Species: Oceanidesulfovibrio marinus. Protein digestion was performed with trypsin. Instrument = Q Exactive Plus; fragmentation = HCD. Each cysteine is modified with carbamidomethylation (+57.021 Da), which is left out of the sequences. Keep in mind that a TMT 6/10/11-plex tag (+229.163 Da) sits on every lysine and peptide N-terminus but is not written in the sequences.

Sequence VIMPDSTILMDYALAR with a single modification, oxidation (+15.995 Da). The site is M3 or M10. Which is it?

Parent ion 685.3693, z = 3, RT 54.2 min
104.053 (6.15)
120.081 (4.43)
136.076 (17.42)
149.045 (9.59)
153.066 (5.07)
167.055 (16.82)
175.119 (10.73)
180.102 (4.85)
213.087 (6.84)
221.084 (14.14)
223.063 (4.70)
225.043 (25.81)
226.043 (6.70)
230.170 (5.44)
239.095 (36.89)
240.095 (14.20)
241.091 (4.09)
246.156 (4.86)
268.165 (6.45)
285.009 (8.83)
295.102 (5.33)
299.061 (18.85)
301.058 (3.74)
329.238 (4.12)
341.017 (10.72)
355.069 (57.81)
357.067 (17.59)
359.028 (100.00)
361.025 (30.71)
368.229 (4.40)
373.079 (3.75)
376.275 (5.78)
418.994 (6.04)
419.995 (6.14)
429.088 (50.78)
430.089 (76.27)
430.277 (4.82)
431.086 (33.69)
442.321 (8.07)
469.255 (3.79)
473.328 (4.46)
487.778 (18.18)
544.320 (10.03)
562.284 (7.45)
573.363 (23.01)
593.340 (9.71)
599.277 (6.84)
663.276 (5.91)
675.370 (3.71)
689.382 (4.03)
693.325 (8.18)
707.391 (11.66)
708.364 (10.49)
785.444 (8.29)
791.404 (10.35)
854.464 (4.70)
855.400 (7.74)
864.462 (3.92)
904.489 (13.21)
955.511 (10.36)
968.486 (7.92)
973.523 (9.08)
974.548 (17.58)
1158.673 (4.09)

The position is M10, as in VIMPDSTILM(+15.99)DYALAR. Ion(s) b3 at 573.363, b5 at 785.444 and b7 at 973.523: match for M10, no match for M3.

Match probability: 0.99
Marked peaks: 175.119: y1 | 246.156: y2 | 430.277: y4 | 593.340: y5 | 708.364: y6 | 855.400: y7 | 968.486: y8 | 329.238: b1 | 442.321: b2 | 573.363: b3 | 785.444: b5 | 973.523: b7 | 791.404: y7-CH4SO | 904.489: y8-CH4SO | 854.464: b6-H2O | 955.511: b7-H2O | 104.053: imm. M | 136.076: imm. Y | 230.170: whole tag